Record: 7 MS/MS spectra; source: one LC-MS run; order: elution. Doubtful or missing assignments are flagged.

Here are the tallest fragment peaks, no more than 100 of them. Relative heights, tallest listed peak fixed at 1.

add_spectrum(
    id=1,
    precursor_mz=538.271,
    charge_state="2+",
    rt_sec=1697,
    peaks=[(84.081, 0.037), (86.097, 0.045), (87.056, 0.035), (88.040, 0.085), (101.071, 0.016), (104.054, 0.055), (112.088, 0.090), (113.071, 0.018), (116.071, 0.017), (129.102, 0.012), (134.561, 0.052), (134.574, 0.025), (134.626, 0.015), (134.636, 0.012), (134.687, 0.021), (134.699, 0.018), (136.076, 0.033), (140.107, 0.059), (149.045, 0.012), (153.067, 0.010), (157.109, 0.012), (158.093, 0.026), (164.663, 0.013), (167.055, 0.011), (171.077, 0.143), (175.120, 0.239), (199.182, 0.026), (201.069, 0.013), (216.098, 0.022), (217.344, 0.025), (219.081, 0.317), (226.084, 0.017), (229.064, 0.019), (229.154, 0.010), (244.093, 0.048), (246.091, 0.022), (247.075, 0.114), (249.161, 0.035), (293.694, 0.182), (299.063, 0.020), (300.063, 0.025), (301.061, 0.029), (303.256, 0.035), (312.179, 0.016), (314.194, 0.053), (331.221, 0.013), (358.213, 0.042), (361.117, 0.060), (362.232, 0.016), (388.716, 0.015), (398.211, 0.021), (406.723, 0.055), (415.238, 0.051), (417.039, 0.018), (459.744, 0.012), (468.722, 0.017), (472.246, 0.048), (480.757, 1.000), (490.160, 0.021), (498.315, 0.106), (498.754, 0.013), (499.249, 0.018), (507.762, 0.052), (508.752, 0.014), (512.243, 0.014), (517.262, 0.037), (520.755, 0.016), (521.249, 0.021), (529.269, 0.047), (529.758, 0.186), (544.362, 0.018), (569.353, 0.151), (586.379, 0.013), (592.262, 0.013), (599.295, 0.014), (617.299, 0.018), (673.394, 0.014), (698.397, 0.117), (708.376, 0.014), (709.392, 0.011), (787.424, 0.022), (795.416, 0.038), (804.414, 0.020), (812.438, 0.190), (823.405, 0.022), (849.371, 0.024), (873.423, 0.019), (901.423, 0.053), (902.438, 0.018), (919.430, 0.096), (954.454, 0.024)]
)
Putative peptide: DMNEAK[Propionyl]RR (confidence 90%)
Formula: C42H74N16O15S
Intensity explained: 71%
From protein: NADH dehydrogenase [ubiquinone] 1 alpha subcomplex subunit 6 (NDUFA6, P56556)
Species: Homo sapiens
Neutral mass: 1074.527 Da
Annotation: 175.120: y1, 331.221: y2, 586.379: y4, 293.694: y4^2, 358.213: y5^2, 415.238: y6^2, 480.757: y7^2, 247.075: b2, 361.117: b3, 490.160: b4, 901.423: b7, 157.109: y1-H2O, 158.093: y1-NH3, 314.194: y2-NH3, 498.315: y3-NH3, 569.353: y4-NH3, 698.397: y5-NH3, 812.438: y6-NH3, 406.723: y6-NH3^2, 472.246: y7-NH3^2, 229.064: b2-H2O, 88.040: a1, 219.081: a2, 873.423: a7, 529.269: parent-H2O^2, 529.758: parent-NH3^2, 216.098: int NE-CO, 226.084: int NE-H2O, 244.093: int NE, 246.091: int MN, 499.249: int NEAK[Propionyl], 87.056: immonium N, 104.054: immonium M, 112.088: immonium R-NH3

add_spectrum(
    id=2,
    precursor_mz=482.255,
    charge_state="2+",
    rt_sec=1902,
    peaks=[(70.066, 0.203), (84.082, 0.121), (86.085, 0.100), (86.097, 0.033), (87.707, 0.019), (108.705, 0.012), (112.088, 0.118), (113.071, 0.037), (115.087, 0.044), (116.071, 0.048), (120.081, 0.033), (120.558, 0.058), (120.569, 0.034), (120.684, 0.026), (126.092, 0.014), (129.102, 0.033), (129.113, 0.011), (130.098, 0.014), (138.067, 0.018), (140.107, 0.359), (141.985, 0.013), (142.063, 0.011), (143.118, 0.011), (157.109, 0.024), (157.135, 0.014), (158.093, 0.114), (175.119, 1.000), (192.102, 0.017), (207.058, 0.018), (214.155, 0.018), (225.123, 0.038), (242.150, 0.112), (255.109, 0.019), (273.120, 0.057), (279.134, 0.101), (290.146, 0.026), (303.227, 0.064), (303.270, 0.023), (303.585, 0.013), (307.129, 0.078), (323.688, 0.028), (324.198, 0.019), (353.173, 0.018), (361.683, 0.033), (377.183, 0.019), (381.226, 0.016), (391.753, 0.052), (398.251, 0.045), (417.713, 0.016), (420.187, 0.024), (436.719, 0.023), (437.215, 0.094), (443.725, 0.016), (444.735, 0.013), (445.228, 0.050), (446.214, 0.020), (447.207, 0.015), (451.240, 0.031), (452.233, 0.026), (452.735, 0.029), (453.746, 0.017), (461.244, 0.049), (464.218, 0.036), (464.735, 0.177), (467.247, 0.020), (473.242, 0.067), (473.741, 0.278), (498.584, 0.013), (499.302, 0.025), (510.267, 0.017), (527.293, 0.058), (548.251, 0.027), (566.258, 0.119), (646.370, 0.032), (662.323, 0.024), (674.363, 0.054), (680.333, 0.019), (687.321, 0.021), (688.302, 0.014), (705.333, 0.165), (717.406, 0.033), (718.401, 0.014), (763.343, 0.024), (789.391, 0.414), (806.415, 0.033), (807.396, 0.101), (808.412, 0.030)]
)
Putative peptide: GK[Propionyl]REFDR (confidence 90%)
Formula: C41H66N14O13
Intensity explained: 55%
From protein: SERPINE1 mRNA-binding protein 1 (SERBP1, Q8NC51)
Species: Homo sapiens
Neutral mass: 962.495 Da
Annotation: 175.119: y1, 290.146: y2, 437.215: y3, 566.258: y4, 361.683: y5^2, 453.746: y6^2, 242.150: b2, 398.251: b3, 527.293: b4, 674.363: b5, 789.391: b6, 157.109: y1-H2O, 158.093: y1-NH3, 273.120: y2-NH3, 420.187: y3-NH3, 548.251: y4-H2O, 705.333: y5-NH3, 353.173: y5-NH3^2, 444.735: y6-H2O^2, 445.228: y6-NH3^2, 225.123: b2-NH3, 381.226: b3-NH3, 510.267: b4-NH3, 214.155: a2, 499.302: a4, 646.370: a5, 473.741: parent-NH3^2, 112.088: immonium R-NH3, 120.081: immonium F, 129.113: immonium R

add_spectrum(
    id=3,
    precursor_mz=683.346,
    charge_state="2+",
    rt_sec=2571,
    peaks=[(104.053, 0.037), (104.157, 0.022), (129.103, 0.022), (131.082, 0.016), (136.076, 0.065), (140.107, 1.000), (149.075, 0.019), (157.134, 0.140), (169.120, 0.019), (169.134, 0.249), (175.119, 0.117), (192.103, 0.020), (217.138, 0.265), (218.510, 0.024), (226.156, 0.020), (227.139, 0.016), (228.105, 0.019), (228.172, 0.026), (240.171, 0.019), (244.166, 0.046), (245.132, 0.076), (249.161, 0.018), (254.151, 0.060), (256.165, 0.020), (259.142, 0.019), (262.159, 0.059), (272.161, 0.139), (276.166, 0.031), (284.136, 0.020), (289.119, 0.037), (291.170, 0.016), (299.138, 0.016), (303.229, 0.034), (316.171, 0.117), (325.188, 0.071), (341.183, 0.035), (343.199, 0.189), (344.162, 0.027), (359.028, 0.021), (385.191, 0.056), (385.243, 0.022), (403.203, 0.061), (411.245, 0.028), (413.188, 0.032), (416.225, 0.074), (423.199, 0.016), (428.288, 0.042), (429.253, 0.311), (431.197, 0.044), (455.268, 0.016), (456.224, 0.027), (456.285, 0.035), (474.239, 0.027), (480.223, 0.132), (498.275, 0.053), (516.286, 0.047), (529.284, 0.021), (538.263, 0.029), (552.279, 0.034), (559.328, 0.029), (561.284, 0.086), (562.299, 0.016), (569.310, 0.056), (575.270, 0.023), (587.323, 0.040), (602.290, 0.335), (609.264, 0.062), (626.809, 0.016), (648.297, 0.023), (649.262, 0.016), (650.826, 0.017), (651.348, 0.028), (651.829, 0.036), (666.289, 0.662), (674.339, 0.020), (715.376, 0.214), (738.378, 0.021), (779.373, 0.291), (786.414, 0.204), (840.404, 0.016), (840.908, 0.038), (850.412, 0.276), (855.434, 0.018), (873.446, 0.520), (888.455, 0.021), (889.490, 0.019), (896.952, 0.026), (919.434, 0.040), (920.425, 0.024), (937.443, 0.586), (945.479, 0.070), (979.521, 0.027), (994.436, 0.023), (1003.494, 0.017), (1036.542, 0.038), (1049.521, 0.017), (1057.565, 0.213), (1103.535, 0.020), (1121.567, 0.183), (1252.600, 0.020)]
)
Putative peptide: LMK[Propionyl]SAIGEGM[Oxidation]TR (confidence 90%)
Formula: C56H100N16O19S2
Intensity explained: 69%
Neutral mass: 1364.677 Da
Annotation: 175.119: y1, 276.166: y2, 423.199: y3, 480.223: y4, 609.264: y5, 666.289: y6, 779.373: y7, 850.412: y8, 937.443: y9, 1121.567: y10, 561.284: y10^2, 1252.600: y11, 626.809: y11^2, 245.132: b2, 429.253: b3, 516.286: b4, 587.323: b5, 259.142: y2-NH3, 416.225: y4-CH4SO, 602.290: y6-CH4SO, 649.262: y6-NH3, 715.376: y7-CH4SO, 786.414: y8-CH4SO, 873.446: y9-CH4SO, 919.434: y9-H2O, 920.425: y9-NH3, 1057.565: y10-CH4SO, 529.284: y10-CH4SO^2, 552.279: y10-H2O^2, 411.245: b3-H2O, 498.275: b4-H2O, 569.310: b5-H2O, 217.138: a2, 559.328: a5, 651.348: parent-CH4SO^2, 674.339: parent-H2O^2, 244.166: int K[Propionyl]S-CO, 254.151: int K[Propionyl]S-H2O, 272.161: int K[Propionyl]S, 316.171: int MK[Propionyl], 325.188: int K[Propionyl]SA-H2O, 343.199: int K[Propionyl]SA, 385.191: int MK[Propionyl]S-H2O, 403.203: int MK[Propionyl]S, 456.285: int K[Propionyl]SAI, 474.239: int MK[Propionyl]SA, 104.053: immonium M

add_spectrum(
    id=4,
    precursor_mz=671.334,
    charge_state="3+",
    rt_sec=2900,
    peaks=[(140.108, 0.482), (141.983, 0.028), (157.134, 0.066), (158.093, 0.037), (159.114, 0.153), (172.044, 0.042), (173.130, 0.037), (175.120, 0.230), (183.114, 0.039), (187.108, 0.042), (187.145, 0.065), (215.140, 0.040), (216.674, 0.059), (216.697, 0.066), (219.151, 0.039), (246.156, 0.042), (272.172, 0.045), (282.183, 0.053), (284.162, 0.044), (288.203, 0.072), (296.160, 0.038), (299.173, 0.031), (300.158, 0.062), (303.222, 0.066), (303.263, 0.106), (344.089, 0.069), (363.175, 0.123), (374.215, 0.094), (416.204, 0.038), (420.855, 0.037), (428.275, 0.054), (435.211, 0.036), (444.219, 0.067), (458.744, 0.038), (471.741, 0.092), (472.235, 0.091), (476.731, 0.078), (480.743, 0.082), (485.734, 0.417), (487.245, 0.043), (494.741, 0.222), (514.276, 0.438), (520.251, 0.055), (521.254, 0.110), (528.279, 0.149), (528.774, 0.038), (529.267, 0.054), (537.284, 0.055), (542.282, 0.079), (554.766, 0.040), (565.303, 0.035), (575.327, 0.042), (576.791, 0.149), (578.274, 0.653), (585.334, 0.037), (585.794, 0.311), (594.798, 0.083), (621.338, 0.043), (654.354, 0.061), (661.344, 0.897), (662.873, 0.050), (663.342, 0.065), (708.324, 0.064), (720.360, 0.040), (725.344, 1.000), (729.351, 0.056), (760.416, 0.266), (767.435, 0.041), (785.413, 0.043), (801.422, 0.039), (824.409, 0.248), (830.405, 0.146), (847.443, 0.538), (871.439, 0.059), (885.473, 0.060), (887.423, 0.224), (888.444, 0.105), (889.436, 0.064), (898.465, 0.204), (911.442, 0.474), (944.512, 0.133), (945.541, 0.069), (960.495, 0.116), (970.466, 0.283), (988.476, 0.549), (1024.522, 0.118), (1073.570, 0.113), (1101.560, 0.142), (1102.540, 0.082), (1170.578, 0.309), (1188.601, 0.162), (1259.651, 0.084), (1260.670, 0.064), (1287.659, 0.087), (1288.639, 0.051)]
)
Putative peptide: K[Propionyl]DDRTGTGTLSVFGM[Oxidation]QAR (confidence 90%)
Formula: C83H138N26O30S
Intensity explained: 69%
From protein: Thymidylate synthase (TYMS, P04818)
Species: Homo sapiens
Neutral mass: 2010.980 Da
Annotation: 175.120: y1, 246.156: y2, 374.215: y3, 521.254: y4, 578.274: y5, 725.344: y6, 363.175: y6^2, 824.409: y7, 911.442: y8, 1024.522: y9, 300.158: b2, 729.351: b6, 830.405: b7, 887.423: b8, 444.219: b8^2, 988.476: b9, 494.741: b9^2, 1101.560: b10, 1188.601: b11, 594.798: b11^2, 1287.659: b12, 158.093: y1-NH3, 514.276: y5-CH4SO, 661.344: y6-CH4SO, 708.324: y6-NH3, 760.416: y7-CH4SO, 847.443: y8-CH4SO, 435.211: b8-H2O^2, 970.466: b9-H2O, 485.734: b9-H2O^2, 542.282: b10-H2O^2, 1170.578: b11-H2O, 585.794: b11-H2O^2, 157.134: a1, 1073.570: a10, 159.114: int SV-CO, 187.108: int SV, 187.145: int TL-CO, 215.140: int TL

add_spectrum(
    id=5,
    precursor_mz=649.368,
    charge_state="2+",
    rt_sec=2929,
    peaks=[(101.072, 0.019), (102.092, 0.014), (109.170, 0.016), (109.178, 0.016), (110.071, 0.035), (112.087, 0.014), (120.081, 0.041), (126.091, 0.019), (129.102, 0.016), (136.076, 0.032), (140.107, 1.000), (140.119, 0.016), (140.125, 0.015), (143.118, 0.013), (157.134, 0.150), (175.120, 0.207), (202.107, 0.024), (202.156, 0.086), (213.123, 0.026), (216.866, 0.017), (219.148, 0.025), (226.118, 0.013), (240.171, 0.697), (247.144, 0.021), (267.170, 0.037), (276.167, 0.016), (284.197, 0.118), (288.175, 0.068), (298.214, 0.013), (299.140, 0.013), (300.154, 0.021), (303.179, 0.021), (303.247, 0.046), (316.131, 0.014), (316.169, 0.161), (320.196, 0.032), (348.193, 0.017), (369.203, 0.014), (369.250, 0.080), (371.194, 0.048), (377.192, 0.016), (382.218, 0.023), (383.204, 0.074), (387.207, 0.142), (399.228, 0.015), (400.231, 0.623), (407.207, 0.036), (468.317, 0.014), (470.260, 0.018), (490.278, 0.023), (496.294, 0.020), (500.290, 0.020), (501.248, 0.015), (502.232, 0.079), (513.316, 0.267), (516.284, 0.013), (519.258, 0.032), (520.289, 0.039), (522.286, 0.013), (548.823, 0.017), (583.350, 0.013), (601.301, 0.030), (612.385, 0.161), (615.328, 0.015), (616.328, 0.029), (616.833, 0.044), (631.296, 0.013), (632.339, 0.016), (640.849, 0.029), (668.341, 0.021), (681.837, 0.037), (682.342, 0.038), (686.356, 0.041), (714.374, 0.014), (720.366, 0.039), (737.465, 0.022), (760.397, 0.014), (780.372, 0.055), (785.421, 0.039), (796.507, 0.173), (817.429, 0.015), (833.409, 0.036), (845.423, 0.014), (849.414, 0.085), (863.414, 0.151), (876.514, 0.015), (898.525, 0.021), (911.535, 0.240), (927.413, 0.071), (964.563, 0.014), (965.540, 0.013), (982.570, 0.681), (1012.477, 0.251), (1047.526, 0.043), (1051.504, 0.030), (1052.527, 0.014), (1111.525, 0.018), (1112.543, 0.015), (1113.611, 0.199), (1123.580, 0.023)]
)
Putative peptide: K[Propionyl]MADK[Propionyl]VLPQR (confidence 90%)
Formula: C57H100N16O16S
Intensity explained: 49%
From protein: SWI/SNF-related matrix-associated actin-dependent regulator of chromatin subfamily D member 2 (SMARCD2, Q92925)
Species: Homo sapiens
Neutral mass: 1296.721 Da
Annotation: 175.120: y1, 303.179: y2, 400.231: y3, 513.316: y4, 612.385: y5, 796.507: y6, 911.535: y7, 982.570: y8, 1113.611: y9, 316.169: b2, 387.207: b3, 502.232: b4, 686.356: b5, 785.421: b6, 382.218: y3-H2O, 383.204: y3-NH3, 496.294: y4-NH3, 964.563: y8-H2O, 965.540: y8-NH3, 299.140: b2-NH3, 668.341: b5-H2O, 157.134: a1, 288.175: a2, 226.118: int PQ, 284.197: int K[Propionyl]V, 300.154: int DK[Propionyl], 371.194: int ADK[Propionyl], 399.228: int DK[Propionyl]V, 470.260: int ADK[Propionyl]V, 101.072: immonium Q, 112.087: immonium R-NH3

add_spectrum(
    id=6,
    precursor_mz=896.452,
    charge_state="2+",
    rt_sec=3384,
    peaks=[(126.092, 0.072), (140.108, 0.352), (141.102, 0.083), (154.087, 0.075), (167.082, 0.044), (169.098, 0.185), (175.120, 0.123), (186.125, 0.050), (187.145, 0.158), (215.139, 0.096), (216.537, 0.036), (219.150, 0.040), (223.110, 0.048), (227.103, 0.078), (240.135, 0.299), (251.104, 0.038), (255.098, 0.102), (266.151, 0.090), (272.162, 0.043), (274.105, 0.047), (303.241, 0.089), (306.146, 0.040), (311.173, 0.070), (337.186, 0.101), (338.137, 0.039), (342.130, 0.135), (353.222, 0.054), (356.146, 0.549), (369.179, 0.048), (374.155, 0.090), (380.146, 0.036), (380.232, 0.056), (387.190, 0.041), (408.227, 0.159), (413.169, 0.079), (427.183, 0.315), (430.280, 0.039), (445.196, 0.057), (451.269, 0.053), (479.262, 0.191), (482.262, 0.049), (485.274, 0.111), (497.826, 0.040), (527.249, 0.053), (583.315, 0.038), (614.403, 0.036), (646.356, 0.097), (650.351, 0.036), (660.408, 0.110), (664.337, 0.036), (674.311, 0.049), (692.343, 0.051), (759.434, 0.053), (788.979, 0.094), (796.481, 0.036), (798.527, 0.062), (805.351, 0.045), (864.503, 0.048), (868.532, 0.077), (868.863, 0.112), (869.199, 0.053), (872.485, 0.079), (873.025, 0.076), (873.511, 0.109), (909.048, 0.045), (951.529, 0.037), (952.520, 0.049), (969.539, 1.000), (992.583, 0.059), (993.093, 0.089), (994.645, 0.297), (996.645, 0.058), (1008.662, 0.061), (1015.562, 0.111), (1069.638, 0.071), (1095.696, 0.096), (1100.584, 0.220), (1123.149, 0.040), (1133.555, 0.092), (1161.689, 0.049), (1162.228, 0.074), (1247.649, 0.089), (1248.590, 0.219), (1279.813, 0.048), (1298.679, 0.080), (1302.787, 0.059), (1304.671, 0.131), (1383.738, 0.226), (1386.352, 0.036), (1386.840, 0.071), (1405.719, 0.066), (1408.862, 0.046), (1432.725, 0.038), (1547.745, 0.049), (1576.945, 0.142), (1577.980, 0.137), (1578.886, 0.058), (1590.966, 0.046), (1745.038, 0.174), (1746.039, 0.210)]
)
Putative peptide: TLGDTGFMPPDK[Propionyl]ITRS (confidence 90%)
Formula: C78H126N20O26S
Intensity explained: 25%
From protein: Serine/threonine-protein phosphatase PGAM5, mitochondrial (PGAM5, Q96HS1)
Species: Homo sapiens
Neutral mass: 1790.889 Da
Annotation: 660.408: y5, 872.485: y7, 969.539: y8, 485.274: y8^2, 1100.584: y9, 1247.649: y10, 1304.671: y11, 1405.719: y12, 215.139: b2, 272.162: b3, 387.190: b4, 951.529: y8-H2O, 952.520: y8-NH3, 369.179: b4-H2O, 527.249: b6-H2O, 674.311: b7-H2O, 805.351: b8-H2O, 187.145: a2, 274.105: int GDT, 306.146: int TGF

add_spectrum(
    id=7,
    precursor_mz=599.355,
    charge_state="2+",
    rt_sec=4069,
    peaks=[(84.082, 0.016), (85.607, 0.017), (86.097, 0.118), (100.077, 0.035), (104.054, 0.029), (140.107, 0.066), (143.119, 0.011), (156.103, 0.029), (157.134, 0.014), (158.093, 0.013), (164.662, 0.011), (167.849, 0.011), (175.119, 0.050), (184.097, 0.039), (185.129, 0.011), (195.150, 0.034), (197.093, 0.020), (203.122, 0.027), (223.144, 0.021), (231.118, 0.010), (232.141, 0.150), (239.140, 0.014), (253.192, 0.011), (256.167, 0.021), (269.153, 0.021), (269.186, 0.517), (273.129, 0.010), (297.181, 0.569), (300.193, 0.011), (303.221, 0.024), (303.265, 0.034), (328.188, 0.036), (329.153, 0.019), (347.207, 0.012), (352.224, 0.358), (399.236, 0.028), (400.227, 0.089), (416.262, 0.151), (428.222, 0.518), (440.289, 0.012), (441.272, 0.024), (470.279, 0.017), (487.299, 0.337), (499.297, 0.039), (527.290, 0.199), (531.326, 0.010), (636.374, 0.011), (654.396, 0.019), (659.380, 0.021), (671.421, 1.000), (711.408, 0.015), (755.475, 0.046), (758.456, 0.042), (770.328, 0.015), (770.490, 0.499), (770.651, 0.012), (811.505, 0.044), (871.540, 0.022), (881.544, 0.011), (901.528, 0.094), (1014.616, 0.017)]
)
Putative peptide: NK[Propionyl]EVK[Propionyl]QALR (confidence 70%) / NK[Propionyl]EVK[Propionyl]AQLR (confidence 5%) / other (confidence 25%)
These differ by one swap of neighbours.
Neutral mass: 1196.695 Da
Annotation for the first candidate: 175.119: y1, 487.299: y4, 671.421: y5, 770.490: y6, 527.290: b4, 711.408: b5, 158.093: y1-NH3, 470.279: y4-NH3, 654.396: y5-NH3, 157.134: int AL-CO, 185.129: int AL, 86.097: immonium L/I

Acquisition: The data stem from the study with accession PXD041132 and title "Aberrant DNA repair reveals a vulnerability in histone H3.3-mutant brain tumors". Organism of origin: Homo sapiens. The study asks how pediatric glioma histone H3.3 mutations (K27M, G34R, G34V) affect histone modifications alongside aberrant DNA repair. U2OS cells expressing SNAP-tagged wild-type or mutant H3.3 were extracted, and histone bands were profiled for post-translational modifications by label-free LC-MS/MS, with solvent blanks included. Protease for the digest: trypsin. Instrument: Q Exactive HF (fragmentation by HCD).